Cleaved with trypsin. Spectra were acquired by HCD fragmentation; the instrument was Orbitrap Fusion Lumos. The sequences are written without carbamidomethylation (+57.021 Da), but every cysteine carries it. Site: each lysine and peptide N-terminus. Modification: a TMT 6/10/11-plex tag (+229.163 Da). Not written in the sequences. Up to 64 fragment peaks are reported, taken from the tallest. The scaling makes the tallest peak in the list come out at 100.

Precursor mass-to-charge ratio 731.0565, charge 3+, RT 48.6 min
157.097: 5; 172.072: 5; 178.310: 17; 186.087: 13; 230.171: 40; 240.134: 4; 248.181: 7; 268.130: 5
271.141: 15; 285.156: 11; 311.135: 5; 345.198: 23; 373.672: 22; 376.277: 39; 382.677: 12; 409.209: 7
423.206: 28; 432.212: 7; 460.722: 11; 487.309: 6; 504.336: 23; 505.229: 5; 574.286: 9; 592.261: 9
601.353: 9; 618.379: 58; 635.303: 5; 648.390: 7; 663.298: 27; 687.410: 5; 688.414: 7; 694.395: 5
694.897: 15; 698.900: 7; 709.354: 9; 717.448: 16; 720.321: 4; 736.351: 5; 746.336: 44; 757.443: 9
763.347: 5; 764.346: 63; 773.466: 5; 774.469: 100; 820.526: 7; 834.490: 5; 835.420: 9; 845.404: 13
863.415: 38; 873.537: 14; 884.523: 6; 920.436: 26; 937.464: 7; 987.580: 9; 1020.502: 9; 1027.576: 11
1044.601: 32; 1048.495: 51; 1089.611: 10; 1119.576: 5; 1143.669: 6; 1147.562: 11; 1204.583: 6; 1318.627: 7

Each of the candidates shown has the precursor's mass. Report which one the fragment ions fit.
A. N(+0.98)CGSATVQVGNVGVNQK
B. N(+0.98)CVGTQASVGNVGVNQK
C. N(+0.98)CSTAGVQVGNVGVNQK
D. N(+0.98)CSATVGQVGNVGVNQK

D = N(+0.98)CSATVGQVGNVGVNQK.

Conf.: almost certain
Peak identities: [(774.469, "y5"), (764.346, "b5"), (618.379, "y3"), (1048.495, "b8"), (746.336, "b5-H2O"), (230.171, "tag ion"), (376.277, "y1"), (863.415, "b6"), (1044.601, "y8"), (663.298, "b4"), (920.436, "b7"), (345.198, "b1"), (504.336, "y2"), (717.448, "y4"), (271.141, "int VGN"), (873.537, "y6"), (186.087, "int GQ"), (845.404, "b6-H2O"), (1027.576, "y8-NH3"), (1147.562, "b9"), (285.156, "int VGQ"), (987.580, "y7"), (592.261, "b3"), (757.443, "y5-NH3"), (1020.502, "a8"), (835.420, "a6"), (601.353, "y3-NH3"), (1318.627, "b11"), (1204.583, "b10"), (487.309, "y2-NH3"), (1143.669, "y9"), (1119.576, "a9"), (157.097, "int VG"), (505.229, "b2"), (172.072, "int GN"), (736.351, "a5"), (635.303, "a4")]